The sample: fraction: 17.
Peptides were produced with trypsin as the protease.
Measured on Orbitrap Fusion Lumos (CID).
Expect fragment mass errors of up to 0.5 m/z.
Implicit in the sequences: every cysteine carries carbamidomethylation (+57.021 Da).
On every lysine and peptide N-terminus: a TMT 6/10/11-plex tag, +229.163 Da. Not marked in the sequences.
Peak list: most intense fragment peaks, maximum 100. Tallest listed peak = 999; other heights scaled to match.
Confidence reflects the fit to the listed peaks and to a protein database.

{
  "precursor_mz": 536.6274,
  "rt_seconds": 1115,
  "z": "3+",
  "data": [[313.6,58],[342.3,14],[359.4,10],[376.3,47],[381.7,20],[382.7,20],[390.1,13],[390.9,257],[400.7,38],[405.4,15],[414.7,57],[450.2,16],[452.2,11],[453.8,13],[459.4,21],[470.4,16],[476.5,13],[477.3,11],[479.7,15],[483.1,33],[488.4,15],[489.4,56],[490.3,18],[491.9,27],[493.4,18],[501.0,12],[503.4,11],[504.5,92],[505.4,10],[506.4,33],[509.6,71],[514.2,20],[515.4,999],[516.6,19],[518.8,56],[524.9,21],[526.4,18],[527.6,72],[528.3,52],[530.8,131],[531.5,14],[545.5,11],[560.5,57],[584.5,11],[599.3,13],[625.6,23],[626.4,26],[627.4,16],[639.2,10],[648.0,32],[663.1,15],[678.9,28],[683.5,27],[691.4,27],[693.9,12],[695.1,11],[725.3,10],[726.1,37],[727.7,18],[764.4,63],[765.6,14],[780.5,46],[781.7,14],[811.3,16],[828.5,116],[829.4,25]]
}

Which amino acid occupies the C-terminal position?
Residue: lysine (K).

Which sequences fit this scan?
EAM(ox)NHPGHLK, 0.99

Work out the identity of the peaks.
376.3,y1
489.4,y2
626.4,y3
683.5,y4
780.5,y5
390.9,y5^2+
459.4,y6^2+
625.6,y9^2+
691.4,b4
828.5,b5
414.7,b5^2+
491.9,b7^2+
560.5,b8^2+
530.8,p-H2O^3+
490.3,y2 M+1
781.7,y5 M+1
829.4,b5 M+1

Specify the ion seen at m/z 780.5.
m/z 780.5, ion y5, the last 5 residues (PGHLK), charge 1+.

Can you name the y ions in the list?
y1, y2, y3, y4, y5, y6 and y9.